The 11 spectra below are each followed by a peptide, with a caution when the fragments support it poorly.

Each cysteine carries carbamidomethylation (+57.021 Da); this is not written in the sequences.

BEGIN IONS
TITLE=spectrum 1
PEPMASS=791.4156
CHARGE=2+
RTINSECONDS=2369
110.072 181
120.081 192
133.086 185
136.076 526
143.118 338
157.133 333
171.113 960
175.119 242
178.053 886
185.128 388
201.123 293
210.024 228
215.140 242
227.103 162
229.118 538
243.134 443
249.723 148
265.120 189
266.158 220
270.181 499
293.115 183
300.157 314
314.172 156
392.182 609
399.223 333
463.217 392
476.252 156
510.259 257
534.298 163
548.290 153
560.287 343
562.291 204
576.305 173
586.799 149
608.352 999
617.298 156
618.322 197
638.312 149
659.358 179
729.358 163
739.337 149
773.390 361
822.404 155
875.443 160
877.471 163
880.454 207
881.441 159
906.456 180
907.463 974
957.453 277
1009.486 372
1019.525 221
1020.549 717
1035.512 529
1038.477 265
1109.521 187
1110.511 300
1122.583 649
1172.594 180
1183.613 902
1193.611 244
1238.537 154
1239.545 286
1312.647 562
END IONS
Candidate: VAVEYLDPSPEVQK(+8.01) [90%]
Elemental formula: C65[13C]6H112N14[15N]2O24
Cleavages seen: 6 of 13
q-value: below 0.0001
Observed mass: 1580.817 Da
Fragment assignments: 136.076 is imm(Y) | 143.118 is a2 | 171.113 is b2 | 266.158 is y2-NH3 | 270.181 is b3 | 300.157 is internal-AVE | 392.182 is internal-VEY | 399.223 is b4 | 463.217 is internal-AVEY | 510.259 is internal-PSPEV | 562.291 is b5 | 608.352 is y5 | 638.312 is internal-PSPEVQ | 907.463 is y8 | 1020.549 is y9 | 1183.613 is y10 | 1312.647 is y11

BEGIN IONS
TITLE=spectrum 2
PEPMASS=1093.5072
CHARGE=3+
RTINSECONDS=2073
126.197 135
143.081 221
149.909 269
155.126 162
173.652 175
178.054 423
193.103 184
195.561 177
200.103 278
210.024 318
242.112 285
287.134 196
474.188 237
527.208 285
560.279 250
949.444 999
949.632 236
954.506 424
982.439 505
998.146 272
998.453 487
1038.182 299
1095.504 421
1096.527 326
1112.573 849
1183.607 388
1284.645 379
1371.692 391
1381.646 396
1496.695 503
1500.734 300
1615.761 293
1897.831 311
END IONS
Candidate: AAGSPSSSDQDEK(+8.01)LPGQDESTAGTSEQNDILK(+8.01) [90%]
Elemental formula: C119[13C]12H212N34[15N]4O59
Cleavages seen: 12 of 31
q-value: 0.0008
Observed mass: 3277.500 Da
Fragment assignments: 143.081 is b2 | 155.126 is y1 | 200.103 is b3 | 242.112 is internal-GSP | 287.134 is b4 | 527.208 is internal-PGQDE | 949.444 is y18++ | 954.506 is y8 | 1112.573 is y10 | 1183.607 is y11 | 1284.645 is y12 | 1371.692 is y13 | 1381.646 is b14 | 1496.695 is y28++ | 1500.734 is y14 | 1615.761 is y15

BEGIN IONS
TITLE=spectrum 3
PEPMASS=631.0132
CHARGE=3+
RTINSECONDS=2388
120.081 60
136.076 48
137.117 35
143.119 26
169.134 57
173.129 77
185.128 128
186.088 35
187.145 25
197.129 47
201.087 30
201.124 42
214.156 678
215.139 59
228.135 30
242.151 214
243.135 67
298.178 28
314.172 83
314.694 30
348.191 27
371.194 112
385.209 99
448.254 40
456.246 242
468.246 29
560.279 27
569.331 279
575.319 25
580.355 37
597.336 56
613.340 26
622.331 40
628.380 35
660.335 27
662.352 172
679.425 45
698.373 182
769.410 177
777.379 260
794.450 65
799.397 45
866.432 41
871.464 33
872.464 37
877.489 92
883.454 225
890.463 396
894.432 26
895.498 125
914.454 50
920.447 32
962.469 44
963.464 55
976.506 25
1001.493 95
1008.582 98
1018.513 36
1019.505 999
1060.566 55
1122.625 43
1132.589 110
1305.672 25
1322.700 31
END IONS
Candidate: K(+8.01)TTLQVDTLNAELAAER(+10.01) [99%]
Elemental formula: C67[13C]12H137N17[15N]6O29
Cleavages seen: 12 of 16
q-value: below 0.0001
Observed mass: 1890.018 Da
Fragment assignments: 185.128 is y1 | 314.172 is y2 | 385.209 is y3 | 448.254 is b8++ | 456.246 is y4 | 569.331 is y5 | 580.355 is b5 | 597.336 is b11++ | 679.425 is b6 | 698.373 is y6 | 769.410 is y7 | 794.450 is b7 | 866.432 is y8-NH3 | 877.489 is b8-H2O | 883.454 is y8 | 895.498 is b8 | 1008.582 is b9 | 1122.625 is b10 | 1305.672 is b12-NH3 | 1322.700 is b12

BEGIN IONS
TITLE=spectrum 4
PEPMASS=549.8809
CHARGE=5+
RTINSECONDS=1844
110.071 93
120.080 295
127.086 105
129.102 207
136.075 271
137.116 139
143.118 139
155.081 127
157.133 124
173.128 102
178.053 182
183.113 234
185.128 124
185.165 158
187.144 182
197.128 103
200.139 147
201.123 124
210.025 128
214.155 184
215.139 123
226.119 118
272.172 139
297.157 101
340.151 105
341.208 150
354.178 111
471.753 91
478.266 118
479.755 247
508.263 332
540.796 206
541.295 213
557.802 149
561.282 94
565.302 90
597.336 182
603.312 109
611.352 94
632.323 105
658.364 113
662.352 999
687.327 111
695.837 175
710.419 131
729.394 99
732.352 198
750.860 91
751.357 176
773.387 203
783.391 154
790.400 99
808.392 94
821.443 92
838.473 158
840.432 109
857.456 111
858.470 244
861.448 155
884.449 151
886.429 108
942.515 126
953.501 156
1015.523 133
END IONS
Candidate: QVEVTVHK(+8.01)GDECQLVGPAQPSHWK(+8.01) [90%]
Elemental formula: C107[13C]12H185N31[15N]4O37S
Cleavages seen: 9 of 23
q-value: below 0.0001
Observed mass: 2744.368 Da
Fragment assignments: 110.071 is imm(H) | 137.116 is y1-H2O | 200.139 is a2 | 226.119 is internal-GPA | 297.157 is internal-PAQ | 340.151 is b3-NH3 | 341.208 is y2 | 354.178 is internal-GPAQ | 478.266 is y3 | 479.755 is y8++ | 508.263 is y9++ | 557.802 is y10++ | 565.302 is y4 | 662.352 is y5 | 687.327 is b12-NH3++ | 695.837 is b12++ | 750.860 is b13-H2O++ | 751.357 is b13-NH3++ | 773.387 is y6-NH3 | 861.448 is y7 | 1015.523 is y9

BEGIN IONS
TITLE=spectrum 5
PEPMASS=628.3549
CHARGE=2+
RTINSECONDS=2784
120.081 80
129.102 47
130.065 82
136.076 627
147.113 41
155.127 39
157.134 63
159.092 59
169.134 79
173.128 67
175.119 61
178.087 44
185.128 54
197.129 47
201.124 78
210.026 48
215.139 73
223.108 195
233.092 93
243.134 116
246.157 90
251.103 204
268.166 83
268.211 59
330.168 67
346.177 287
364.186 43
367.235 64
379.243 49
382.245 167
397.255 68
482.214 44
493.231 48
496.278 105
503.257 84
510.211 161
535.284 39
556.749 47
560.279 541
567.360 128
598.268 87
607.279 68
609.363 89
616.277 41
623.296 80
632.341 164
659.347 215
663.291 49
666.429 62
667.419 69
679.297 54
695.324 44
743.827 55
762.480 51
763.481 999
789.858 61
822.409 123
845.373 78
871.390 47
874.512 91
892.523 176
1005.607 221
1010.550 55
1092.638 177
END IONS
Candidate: YSLEPVAVELK(+8.01) [99%]
Elemental formula: C52[13C]6H94N10[15N]2O18
Cleavages seen: 9 of 10
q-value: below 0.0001
Observed mass: 1254.695 Da
Fragment assignments: 136.076 is imm(Y) | 155.127 is y1 | 169.134 is internal-PV-CO | 173.128 is internal-SL-CO | 197.129 is internal-PV | 201.124 is internal-SL | 215.139 is internal-LE-CO | 223.108 is a2 | 233.092 is b2-H2O | 243.134 is internal-LE | 251.103 is b2 | 268.166 is internal-PVA | 268.211 is y2 | 330.168 is internal-SLE | 346.177 is b3-H2O | 364.186 is b3 | 367.235 is internal-PVAV | 379.243 is y3-H2O | 382.245 is y7++ | 397.255 is y3 | 493.231 is b4 | 496.278 is internal-PVAVE | 567.360 is y5 | 609.363 is internal-PVAVEL | 666.429 is y6 | 763.481 is y7 | 874.512 is y8-H2O | 892.523 is y8 | 1005.607 is y9 | 1092.638 is y10

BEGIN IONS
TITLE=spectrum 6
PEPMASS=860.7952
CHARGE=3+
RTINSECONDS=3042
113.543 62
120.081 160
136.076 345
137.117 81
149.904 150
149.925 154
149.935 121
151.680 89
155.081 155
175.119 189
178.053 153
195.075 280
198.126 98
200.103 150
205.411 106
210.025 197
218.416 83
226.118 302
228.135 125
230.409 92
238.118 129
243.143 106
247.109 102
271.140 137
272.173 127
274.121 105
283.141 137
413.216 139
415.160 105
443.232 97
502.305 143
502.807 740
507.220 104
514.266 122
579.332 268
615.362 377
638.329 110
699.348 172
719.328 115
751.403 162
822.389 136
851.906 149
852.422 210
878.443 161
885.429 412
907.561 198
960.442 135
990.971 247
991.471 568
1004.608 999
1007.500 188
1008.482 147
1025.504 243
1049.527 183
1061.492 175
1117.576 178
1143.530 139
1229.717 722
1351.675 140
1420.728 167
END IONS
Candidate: GAAAAATGQPGTAPAGTPGAPPLAGMAIVK(+8.01) [90%]
Elemental formula: C106[13C]6H186N30[15N]2O35S
Cleavages seen: 9 of 29
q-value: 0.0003
Observed mass: 2579.364 Da
Fragment assignments: 137.117 is y1-H2O | 200.103 is b3 | 226.118 is internal-PAG | 271.140 is b4 | 283.141 is internal-GQP | 413.216 is b6 | 502.807 is y10++ | 514.266 is b7 | 615.362 is y13++ | 699.348 is b9 | 907.561 is y9 | 1004.608 is y10 | 1007.500 is b13-H2O | 1008.482 is b13-NH3 | 1025.504 is b13 | 1229.717 is y13 | 1351.675 is b17

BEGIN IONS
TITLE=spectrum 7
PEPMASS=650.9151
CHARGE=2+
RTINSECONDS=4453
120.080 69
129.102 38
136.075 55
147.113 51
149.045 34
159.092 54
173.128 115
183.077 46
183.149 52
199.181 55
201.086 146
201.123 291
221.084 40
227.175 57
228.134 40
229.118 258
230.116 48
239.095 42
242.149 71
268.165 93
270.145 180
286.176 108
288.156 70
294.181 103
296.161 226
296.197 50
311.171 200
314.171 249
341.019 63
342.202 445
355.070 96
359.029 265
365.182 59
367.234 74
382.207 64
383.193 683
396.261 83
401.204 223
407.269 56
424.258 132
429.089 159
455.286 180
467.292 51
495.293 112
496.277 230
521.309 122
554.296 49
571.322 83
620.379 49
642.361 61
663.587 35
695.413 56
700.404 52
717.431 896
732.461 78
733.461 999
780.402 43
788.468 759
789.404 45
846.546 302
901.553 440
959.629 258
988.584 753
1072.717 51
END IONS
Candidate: DILLLPLQLPR(+10.01) [50%]
Observed mass: 1299.816 Da
Fragment assignments: 201.123 is a2 | 229.118 is b2 | 342.202 is b3 | 367.234 is y6++ | 455.286 is b4 | 733.461 is y6 | 846.546 is y7 | 959.629 is y8 | 1072.717 is y9

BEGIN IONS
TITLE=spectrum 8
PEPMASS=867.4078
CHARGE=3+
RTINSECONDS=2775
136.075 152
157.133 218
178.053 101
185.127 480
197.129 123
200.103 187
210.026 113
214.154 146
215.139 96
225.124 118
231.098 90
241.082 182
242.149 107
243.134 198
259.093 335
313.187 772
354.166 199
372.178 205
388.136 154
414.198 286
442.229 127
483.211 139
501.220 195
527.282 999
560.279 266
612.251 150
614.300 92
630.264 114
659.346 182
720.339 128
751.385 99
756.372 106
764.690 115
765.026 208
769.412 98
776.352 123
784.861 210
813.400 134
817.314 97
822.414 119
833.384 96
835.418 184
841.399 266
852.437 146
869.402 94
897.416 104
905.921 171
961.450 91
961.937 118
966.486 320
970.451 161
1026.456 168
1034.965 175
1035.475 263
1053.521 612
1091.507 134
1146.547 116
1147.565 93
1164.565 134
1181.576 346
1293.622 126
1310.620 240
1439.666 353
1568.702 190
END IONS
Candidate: LEEKSEDSIAGSGVEHSTPDTEPGK as its M+1 isotope [30%]
Observed mass: 2599.202 Da (M+1 peak)
Fragment assignments: 215.139 is a2 | 225.124 is b2-H2O | 243.134 is b2 | 354.166 is b3-H2O | 372.178 is b3 | 414.198 is y8-NH3++ | 776.352 is y16-NH3++ | 784.861 is y16++ | 841.399 is y17++ | 869.402 is b17-H2O++ | 1026.456 is b20-NH3++ | 1034.965 is b20++ | 1035.475 is b20++ isotope | 1568.702 is y16

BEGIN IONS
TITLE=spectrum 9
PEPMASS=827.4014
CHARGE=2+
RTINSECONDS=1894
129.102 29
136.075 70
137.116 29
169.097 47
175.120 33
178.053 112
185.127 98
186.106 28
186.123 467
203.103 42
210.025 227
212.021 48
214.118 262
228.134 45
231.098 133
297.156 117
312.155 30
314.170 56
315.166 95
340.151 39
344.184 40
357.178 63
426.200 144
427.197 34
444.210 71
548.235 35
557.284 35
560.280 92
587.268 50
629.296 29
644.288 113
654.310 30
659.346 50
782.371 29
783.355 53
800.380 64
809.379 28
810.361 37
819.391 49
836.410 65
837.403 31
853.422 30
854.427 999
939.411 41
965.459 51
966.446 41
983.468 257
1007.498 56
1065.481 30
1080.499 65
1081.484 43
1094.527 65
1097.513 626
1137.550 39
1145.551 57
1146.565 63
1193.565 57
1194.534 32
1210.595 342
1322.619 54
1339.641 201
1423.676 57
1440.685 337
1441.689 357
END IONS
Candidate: NVTELNEPLSNEER(+10.01) [99%]
Elemental formula: C61[13C]6H110N16[15N]4O28
Cleavages seen: 9 of 13
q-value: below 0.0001
Observed mass: 1652.788 Da
Fragment assignments: 185.127 is y1 | 186.123 is a2 | 203.103 is internal-TE-CO | 214.118 is b2 | 228.134 is internal-LN | 231.098 is internal-TE | 297.156 is b3-H2O | 314.170 is y2 | 315.166 is b3 | 344.184 is internal-TEL | 357.178 is internal-ELN | 426.200 is b4-H2O | 444.210 is b4 | 644.288 is y5 | 654.310 is b6-NH3 | 782.371 is b7-H2O | 783.355 is b7-NH3 | 800.380 is b7 | 836.410 is y7-H2O | 837.403 is y7-NH3 | 854.427 is y7 | 965.459 is y8-H2O | 966.446 is y8-NH3 | 983.468 is y8 | 1097.513 is y9 | 1210.595 is y10 | 1322.619 is b12-H2O | 1339.641 is y11 | 1440.685 is y12 | 1441.689 is y12 isotope

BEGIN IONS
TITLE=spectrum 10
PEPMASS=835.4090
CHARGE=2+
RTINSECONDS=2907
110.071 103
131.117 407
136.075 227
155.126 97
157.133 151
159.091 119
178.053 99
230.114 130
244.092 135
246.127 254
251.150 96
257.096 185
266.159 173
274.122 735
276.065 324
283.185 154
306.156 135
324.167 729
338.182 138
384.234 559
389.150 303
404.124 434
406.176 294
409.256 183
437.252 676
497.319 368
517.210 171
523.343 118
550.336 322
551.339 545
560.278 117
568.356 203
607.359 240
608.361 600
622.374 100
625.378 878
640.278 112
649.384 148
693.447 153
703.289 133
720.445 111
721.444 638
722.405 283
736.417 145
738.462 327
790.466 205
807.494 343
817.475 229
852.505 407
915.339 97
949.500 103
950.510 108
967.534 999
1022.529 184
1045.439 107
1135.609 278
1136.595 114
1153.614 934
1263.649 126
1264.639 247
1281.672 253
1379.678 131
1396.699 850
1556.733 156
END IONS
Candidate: ICDQWDNLGALTQK(+8.01) [99%]
Elemental formula: C65[13C]6H112N18[15N]2O24S
Cleavages seen: 13 of 13
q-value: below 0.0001
Observed mass: 1668.803 Da
Fragment assignments: 155.126 is y1 | 159.091 is imm(W) | 230.114 is internal-TQ | 244.092 is internal-DQ | 246.127 is a2 | 266.159 is y2-NH3 | 274.122 is b2 | 276.065 is internal-CD | 283.185 is y2 | 384.234 is y3 | 389.150 is b3 | 404.124 is internal-CDQ | 497.319 is y4 | 517.210 is b4 | 568.356 is y5 | 625.378 is y6 | 703.289 is b5 | 720.445 is y7-H2O | 738.462 is y7 | 852.505 is y8 | 915.339 is b7-NH3 | 950.510 is y9-NH3 | 967.534 is y9 | 1045.439 is b8 | 1135.609 is y10-H2O | 1136.595 is y10-NH3 | 1153.614 is y10 | 1263.649 is y11-H2O | 1264.639 is y11-NH3 | 1281.672 is y11 | 1379.678 is y12-NH3 | 1396.699 is y12 | 1556.733 is y13

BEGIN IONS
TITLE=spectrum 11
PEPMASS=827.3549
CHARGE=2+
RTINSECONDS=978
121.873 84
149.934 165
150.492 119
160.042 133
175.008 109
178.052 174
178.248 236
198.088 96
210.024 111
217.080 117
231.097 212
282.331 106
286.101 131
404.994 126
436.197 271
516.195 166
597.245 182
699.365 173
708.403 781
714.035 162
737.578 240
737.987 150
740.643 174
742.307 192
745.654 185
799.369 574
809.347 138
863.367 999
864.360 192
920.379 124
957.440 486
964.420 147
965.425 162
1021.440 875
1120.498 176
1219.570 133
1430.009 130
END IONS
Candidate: TETDSVGTPQSN(+0.98)GGM(+15.99)R [85%]
Elemental formula: C63H104N20O30S
Cleavages seen: 6 of 15
Observed mass: 1652.695 Da
Fragment assignments: 231.097 is b2 | 436.197 is y4 | 516.195 is b5-H2O | 799.369 is y8-CH4SO | 863.367 is y8 | 957.440 is y10-CH4SO | 964.420 is y9 | 965.425 is y9 isotope | 1021.440 is y10 | 1120.498 is y11

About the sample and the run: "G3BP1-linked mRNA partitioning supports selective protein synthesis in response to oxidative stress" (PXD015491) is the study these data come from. Source species: Homo sapiens. The study asks how the stress granule nucleator G3BP1 partitions mRNAs and proteins under arsenite-induced oxidative stress in prostate cancer PC-3 cells. For proteomics, APEX proximity labelling compared heavy SILAC cells expressing APEX-G3BP1 with light SILAC cells expressing empty APEX vector, with or without arsenite. Biotinylated proteins were pulled down with streptavidin and the light and heavy samples were mixed per run. Conditions of this sample: strain: PC-3; material: cells; extract: streptavidin pull-down of APEX-biotinylated proteins; silac mix: light empty-vector APEX control and heavy APEX-G3BP1. Digestion was done with trypsin. Tandem mass spectra were obtained on Orbitrap Fusion Lumos by means of HCD fragmentation.